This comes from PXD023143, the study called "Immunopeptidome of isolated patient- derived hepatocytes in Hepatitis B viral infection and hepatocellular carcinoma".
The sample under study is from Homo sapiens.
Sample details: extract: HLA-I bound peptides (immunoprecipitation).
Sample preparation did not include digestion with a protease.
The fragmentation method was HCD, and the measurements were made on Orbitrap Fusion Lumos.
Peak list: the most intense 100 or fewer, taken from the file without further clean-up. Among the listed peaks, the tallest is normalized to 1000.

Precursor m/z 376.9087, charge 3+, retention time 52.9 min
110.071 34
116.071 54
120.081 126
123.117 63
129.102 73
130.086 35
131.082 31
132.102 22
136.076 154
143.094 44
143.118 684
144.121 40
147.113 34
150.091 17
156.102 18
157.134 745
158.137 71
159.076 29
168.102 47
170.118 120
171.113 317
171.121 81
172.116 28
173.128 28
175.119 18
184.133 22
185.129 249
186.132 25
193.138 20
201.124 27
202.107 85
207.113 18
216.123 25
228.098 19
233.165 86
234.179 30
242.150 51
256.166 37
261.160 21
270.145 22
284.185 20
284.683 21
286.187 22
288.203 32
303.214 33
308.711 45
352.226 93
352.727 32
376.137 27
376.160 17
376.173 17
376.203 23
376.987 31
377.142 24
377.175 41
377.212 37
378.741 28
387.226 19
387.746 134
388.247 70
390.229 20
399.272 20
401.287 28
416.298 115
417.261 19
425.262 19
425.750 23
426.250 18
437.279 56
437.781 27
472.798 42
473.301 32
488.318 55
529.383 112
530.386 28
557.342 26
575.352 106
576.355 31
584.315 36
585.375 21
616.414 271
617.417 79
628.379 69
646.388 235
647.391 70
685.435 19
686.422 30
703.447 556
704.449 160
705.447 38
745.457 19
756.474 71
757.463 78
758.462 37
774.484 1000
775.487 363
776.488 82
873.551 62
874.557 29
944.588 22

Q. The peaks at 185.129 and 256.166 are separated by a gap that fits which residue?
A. The two peaks differ by 71.037; this matches alanine (A), residue mass 71.037.

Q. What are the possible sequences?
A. ALAVASSLLRK - firm

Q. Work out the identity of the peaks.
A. 774.484 y7, 157.134 a2, 143.118 internal AV-CO, 703.447 y6, 775.487 y7 M+1, 171.113 internal AV, 616.414 y5, 185.129 b2, 704.449 y6 M+1, 387.746 y7²⁺, 416.298 y3, 529.383 y4, 352.226 y6²⁺, 776.488 y7 M+2, 617.417 y5 M+1, 757.463 y7-NH3, 129.102 y1-H2O, 158.137 a2 M+1, 756.474 y7-H2O, 388.247 y7²⁺ M+1, 873.551 y8, 437.279 y8²⁺, 242.150 internal AVA, 308.711 y5²⁺, 472.798 y9²⁺, 144.121 internal AV-CO M+1, 705.447 y6 M+2, 256.166 b3, 758.462 y7-NH3 M+1, 130.086 y1-NH3, 147.113 y1, 303.214 y2, 352.727 y6²⁺ M+1, 473.301 y9²⁺ M+1, 131.082 internal AS-CO, 686.422 y6-NH3, 874.557 y8 M+1, 159.076 internal AS, 378.741 y7-H2O²⁺, 173.128 internal SL-CO, 530.386 y4 M+1, 172.116 internal AV M+1, 437.781 y8²⁺ M+1, 201.124 internal SL, 186.132 b2 M+1, 944.588 y9, 286.187 y2-NH3, 399.272 y3-NH3, 685.435 y6-H2O